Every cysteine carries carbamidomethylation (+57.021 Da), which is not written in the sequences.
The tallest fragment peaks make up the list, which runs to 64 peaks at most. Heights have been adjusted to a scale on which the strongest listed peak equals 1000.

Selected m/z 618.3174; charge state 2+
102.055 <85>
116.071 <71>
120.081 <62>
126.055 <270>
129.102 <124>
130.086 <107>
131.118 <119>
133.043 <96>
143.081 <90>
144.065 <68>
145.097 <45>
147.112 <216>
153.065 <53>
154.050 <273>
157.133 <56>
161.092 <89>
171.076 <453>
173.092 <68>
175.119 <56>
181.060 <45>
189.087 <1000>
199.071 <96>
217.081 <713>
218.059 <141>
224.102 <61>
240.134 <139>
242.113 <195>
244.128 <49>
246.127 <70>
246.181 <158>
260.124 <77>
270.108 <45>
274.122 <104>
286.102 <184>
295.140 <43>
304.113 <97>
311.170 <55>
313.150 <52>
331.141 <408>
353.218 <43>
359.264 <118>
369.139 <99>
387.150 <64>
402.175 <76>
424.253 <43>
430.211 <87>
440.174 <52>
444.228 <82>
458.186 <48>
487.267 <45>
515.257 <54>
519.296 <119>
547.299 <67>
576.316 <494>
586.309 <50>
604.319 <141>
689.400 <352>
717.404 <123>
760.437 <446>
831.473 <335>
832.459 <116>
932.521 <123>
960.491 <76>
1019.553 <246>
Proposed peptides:
1) SESTAALGCLVK, 99%
Modified residues: only the fixed ones | Calculated mass: 1234.6227 Da | Mass error: -2.0 ppm | Explained intensity: 69% | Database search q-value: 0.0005 | Stretches of unproven order: S1-E2
Marked peaks:
m/z 147.112: y(1)
m/z 246.181: y(2)
m/z 359.264: y(3)
m/z 519.296: y(4)
m/z 576.316: y(5)
m/z 689.400: y(6)
m/z 760.437: y(7)
m/z 831.473: y(8)
m/z 932.521: y(9)
m/z 1019.553: y(10)
m/z 217.081: b(2)
m/z 304.113: b(3)
m/z 129.102: y(1)-H2O
m/z 130.086: y(1)-NH3
m/z 199.071: b(2)-H2O
m/z 286.102: b(3)-H2O
m/z 387.150: b(4)-H2O
m/z 458.186: b(5)-H2O
m/z 189.087: a(2)
m/z 143.081: int AA
m/z 145.097: int TA-CO
m/z 173.092: int TA
m/z 218.059: int GC
m/z 242.113: int STA-H2O
m/z 244.128: int TAA
m/z 246.127: int CL-CO
m/z 260.124: int STA
m/z 274.122: int CL
m/z 331.141: int LGC
m/z 430.211: int GCLV
m/z 444.228: int LGCL
m/z 102.055: imm(E)
m/z 133.043: imm(C(cam))

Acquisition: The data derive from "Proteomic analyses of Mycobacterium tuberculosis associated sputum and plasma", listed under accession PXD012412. The study covers Mycobacterium tuberculosis and Homo sapiens. Sample details: extract: FASP tryptic digest. Digestion of the proteins employed trypsin. Peptides were fragmented with HCD and the spectra were recorded on Q Exactive.